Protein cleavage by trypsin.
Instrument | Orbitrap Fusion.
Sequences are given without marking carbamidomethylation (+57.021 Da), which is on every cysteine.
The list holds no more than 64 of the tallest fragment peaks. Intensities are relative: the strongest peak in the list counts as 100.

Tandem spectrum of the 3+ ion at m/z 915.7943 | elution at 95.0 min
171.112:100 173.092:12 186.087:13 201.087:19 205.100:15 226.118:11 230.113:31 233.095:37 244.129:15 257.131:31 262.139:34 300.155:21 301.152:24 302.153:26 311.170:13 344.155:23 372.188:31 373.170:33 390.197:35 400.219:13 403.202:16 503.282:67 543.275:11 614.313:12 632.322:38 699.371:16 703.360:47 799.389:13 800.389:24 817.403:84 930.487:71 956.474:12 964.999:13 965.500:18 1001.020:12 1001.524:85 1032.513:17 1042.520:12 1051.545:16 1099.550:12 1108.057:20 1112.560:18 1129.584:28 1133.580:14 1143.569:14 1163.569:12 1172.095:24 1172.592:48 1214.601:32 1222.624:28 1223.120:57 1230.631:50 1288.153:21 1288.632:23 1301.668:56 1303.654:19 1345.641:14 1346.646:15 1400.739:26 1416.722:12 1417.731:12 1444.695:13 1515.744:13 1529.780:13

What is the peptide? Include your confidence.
{"AVMTGANTAGVDKEVATQALNAELQDK": 0.99}

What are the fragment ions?
y2 at 262.139, y3 at 390.197, y4 at 503.282, y5 at 632.322, y6 at 703.360, y8 at 930.487, y9 at 1001.524, y10 at 1129.584, y11 at 1230.631, y12 at 1301.668, y13 at 1400.739, y14 at 1529.780, y21(2+) at 1108.057, y22(2+) at 1143.569, y23(2+) at 1172.095, y24(2+) at 1222.624, b2 at 171.112, b3 at 302.153, b4 at 403.202, b14 at 1345.641, b15 at 1444.695, b16 at 1515.744, b20(2+) at 964.999, y2-18 at 244.129, y3-18 at 372.188, y3-17 at 373.170, y5-18 at 614.313, y10-17 at 1112.560, y20-17(2+) at 1042.520, y21-17(2+) at 1099.550, y23-17(2+) at 1163.569, b20-17(2+) at 956.474, a15 at 1416.722, internal TA at 173.092, internal AN at 186.087, internal AE at 201.087, internal MT-28 at 205.100, internal TQ at 230.113, internal MT at 233.095, internal EVA at 300.155, internal ATQ at 301.152, internal TGAN at 344.155, internal GVDK at 400.219, b20(2+) 13C at 965.500, y23(2+) 13C at 1172.592, y24(2+) 13C at 1223.120, b14 13C at 1346.646, a15 13C at 1417.731

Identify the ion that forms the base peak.
The ion at m/z 171.112 is b2, corresponding to the first 2 residues (AV), charge 1+.